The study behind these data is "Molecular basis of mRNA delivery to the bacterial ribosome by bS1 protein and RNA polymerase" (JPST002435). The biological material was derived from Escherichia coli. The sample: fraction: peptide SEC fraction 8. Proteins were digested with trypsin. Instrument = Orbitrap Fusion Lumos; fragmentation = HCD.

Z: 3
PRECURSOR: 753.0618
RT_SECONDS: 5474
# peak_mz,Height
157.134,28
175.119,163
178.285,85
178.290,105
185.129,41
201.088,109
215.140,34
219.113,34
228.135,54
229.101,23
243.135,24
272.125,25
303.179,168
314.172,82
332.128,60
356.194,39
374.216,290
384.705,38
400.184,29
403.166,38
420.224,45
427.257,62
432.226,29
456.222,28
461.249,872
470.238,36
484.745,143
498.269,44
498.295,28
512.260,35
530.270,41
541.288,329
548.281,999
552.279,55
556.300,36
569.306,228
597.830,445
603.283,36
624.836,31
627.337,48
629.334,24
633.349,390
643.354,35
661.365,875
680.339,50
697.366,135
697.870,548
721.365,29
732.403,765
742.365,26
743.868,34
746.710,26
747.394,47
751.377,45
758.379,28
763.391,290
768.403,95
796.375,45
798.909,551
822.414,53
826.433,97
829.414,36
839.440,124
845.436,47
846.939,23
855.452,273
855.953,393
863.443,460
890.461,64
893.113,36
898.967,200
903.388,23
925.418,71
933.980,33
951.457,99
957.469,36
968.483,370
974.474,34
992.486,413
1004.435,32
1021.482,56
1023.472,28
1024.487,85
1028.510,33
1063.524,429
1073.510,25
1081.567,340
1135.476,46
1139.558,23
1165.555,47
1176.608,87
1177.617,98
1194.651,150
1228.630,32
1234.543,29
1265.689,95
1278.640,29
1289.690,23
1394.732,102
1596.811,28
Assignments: 175.12: y1 +R, 303.18: y2 +Q, 374.22: y3 +A, 461.25: y4 +S, 548.28: y5 +S, 661.37: y6 +I, 732.40: y7 +A, 863.44: y8 +M, 432.23: y8(2+), 992.49: y9 +E, 1063.52: y10 +A, 1176.61: y11 +L, 1289.69: y12 +L, 228.14: b2 +LN, 356.19: b3 +Q, 470.24: b4 +N, 569.31: b5 +V, 697.37: b6 +Q, 768.40: b7 +A, 839.44: b8 +A, 968.48: b9 +E, 1081.57: b10 +L, 1194.65: b11 +L, 1265.69: b12 +A, 1394.73: b13 +E, 1596.81: b15 +MA, 530.27: y5-H2O, 643.35: y6-H2O, 845.44: y8-H2O, 974.47: y9-H2O, 552.28: b5-NH3, 680.34: b6-NH3, 751.38: b7-NH3, 822.41: b8-NH3, 951.46: b9-NH3, 1177.62: b11-NH3, 157.13: LA-CO internal, 185.13: LA internal, 201.09: AE internal, 215.14: EL-CO internal, 243.14: EL internal, 272.13: AAE internal, 314.17: AEL internal, 332.13: AEM internal, 400.18: QAAE internal, 403.17: AEMA internal, 427.26: AELL internal, 456.22: NQNV internal
Interpretation: LNQNVQAAELLAEMAISSAQR
Certainty: 0.99
Modified residues: none | Elemental formula: C94H161N29O33S | Theoretical neutral mass: 2256.1532 Da | Explained intensity: 62% | Cleavages seen: 19 of 20 | Protein match: DNA topoisomerase 4 subunit B (parE, P20083) | Organism: Escherichia coli | Termini: one end was not made by the enzyme